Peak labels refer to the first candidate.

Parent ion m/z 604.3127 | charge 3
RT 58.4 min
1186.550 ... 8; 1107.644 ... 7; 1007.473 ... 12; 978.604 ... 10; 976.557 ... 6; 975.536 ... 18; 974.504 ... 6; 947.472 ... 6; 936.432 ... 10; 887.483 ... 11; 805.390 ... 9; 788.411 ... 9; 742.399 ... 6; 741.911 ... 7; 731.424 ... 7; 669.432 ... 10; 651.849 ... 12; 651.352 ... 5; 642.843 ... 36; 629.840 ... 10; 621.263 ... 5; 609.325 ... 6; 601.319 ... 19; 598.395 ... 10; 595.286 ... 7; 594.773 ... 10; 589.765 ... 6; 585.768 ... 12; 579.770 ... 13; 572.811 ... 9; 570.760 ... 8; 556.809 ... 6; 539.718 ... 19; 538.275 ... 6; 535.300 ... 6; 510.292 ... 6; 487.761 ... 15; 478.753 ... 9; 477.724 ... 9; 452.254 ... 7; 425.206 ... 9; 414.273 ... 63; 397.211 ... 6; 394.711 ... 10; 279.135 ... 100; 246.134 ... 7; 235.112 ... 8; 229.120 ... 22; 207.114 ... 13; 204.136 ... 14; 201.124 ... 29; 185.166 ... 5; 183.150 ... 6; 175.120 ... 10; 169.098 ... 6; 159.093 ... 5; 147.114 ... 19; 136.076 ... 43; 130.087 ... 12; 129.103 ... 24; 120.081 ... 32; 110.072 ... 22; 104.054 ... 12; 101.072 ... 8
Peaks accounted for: 279.135: y2 | 136.076: imm(Y) | 642.843: b13-H2O 2+ | 110.072: imm(H) | 601.319: b12 2+ | 487.761: b9 2+ | 104.054: imm(M) | 651.849: b13 2+ | 887.483: b8 | 394.711: b7 2+ | 788.411: b7 | 572.811: b11 2+ | 478.753: b9-H2O 2+ | 535.300: b10-H2O 2+ | 974.504: b9 | 538.275: b5 | 651.352: b6
Matches:
1) TALHDLHVSLGGTMVPY (prob. 99%)
PTMs: none | Elemental formula: C81H127N21O24S | Mass error: +4.4 ppm | Explained intensity: 37% | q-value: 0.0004 | Protein: Aminomethyltransferase, mitochondrial (GCV1, P48015) | Residues: 19-35 | Species: Saccharomyces cerevisiae | Neutral mass: 1809.916 Da

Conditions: Sample source (organism): Saccharomyces cerevisiae. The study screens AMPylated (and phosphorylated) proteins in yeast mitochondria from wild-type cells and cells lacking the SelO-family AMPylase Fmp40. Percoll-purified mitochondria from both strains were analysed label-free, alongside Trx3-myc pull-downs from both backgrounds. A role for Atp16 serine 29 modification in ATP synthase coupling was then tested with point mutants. The sample: material: mitochondria; genotype: fmp40 deletion; method: Orbitrap Exploris 480, DDA positive mode. The peptides result from digestion with trypsin. Fragmentation | HCD.